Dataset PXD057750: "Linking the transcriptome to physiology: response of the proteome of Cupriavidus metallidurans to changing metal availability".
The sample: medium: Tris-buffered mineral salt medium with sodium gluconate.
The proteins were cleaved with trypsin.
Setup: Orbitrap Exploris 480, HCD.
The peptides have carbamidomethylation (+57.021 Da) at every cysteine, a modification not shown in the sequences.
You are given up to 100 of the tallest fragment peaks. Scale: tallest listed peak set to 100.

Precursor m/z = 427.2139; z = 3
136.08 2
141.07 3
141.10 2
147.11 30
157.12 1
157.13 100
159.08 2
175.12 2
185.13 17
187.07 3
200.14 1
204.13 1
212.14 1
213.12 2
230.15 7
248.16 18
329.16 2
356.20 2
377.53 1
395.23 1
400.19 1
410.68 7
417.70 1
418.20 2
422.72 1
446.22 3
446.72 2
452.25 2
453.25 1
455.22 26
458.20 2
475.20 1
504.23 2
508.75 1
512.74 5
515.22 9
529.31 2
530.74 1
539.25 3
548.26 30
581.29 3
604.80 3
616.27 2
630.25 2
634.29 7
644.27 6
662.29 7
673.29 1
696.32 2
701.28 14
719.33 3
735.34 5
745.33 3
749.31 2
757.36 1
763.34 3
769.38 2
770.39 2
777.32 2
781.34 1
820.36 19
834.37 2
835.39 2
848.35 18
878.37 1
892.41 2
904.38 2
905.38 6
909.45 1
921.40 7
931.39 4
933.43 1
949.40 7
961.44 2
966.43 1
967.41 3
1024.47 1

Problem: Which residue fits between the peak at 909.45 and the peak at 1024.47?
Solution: Gap of 115.02 observed, consistent with residue mass 115.03 for asparagine (N) with deamidation.

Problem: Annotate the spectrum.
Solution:
* 147.11 = y1
* 248.16 = y2
* 395.23 = y3
* 452.25 = y4
* 581.29 = y5
* 696.32 = y6
* 909.45 = y8
* 455.22 = y8++
* 1024.47 = y9
* 512.74 = y9++
* 548.26 = y10++
* 185.13 = b2
* 230.15 = y2-H2O
* 835.39 = y7-NH3
* 418.20 = y7-NH3++
* 892.41 = y8-NH3
* 446.22 = y8-H2O++
* 504.23 = y9-NH3++
* 539.25 = y10-H2O++
* 157.13 = a2
* 159.08 = internal-AN[Deamidated]-CO
* 187.07 = internal-AN[Deamidated]
* 329.16 = internal-N[Deamidated]GR
* 400.19 = internal-AN[Deamidated]GR
* 458.20 = internal-GRDE

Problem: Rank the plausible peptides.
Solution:
* AIAN[Deamidated]GRDEGFTK (confidence 99%)

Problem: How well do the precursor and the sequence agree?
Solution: theoretical_mz=427.2141; error=-0.4 ppm.

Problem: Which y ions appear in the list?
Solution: y1, y2, y3, y4, y5, y6, y8, y9 and y10.

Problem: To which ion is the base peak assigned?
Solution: The ion a2 gives the peak at m/z 157.13; it corresponds to the first 2 residues (AI), charge 1+, minus CO.